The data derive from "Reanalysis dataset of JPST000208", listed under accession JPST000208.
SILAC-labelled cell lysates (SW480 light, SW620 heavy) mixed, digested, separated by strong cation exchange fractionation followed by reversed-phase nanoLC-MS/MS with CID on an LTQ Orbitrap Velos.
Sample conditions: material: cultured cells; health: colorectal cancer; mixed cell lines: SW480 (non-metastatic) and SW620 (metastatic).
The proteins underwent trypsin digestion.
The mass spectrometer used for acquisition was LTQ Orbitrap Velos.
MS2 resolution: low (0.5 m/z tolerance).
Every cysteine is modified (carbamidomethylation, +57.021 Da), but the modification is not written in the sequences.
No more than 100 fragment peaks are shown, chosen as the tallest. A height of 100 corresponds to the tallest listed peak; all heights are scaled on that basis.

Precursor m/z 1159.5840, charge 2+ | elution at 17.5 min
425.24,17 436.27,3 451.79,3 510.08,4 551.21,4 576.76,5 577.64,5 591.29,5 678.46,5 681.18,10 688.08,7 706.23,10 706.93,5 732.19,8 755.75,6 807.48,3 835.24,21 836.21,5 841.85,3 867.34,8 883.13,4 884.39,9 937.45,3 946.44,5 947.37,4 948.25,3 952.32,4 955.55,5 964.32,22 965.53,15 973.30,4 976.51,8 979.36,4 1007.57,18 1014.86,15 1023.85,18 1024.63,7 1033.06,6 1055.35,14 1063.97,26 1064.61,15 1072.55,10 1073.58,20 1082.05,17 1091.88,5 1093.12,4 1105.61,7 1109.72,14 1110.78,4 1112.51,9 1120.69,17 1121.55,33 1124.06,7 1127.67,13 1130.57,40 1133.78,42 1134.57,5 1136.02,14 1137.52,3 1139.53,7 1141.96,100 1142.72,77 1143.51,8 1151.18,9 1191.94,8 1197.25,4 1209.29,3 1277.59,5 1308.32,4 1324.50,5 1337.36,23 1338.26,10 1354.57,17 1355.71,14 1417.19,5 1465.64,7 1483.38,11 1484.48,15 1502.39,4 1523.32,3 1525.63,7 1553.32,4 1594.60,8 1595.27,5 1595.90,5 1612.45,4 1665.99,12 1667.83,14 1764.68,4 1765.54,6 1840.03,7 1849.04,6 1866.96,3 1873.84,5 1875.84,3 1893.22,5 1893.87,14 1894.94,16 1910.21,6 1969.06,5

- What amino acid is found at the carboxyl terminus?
  Arginine, R.

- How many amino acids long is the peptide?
  Residues: 19.

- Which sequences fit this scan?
  - RDHALLEEQSKQQSNEHLR: 0.99

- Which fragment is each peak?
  {"y3": 425.24, "b6": 706.23, "b7": 835.24, "b7 13C": 836.21, "y16++": 955.55, "b8": 964.32, "y17++": 1023.85, "b18++ or y18-H2O++": 1072.55, "y9": 1139.53, "y11": 1354.57, "y11 13C": 1355.71, "y12-H2O": 1465.64, "y13-H2O": 1594.60, "b15": 1764.68, "b16-H2O": 1875.84, "b16": 1893.87, "b16 13C": 1894.94}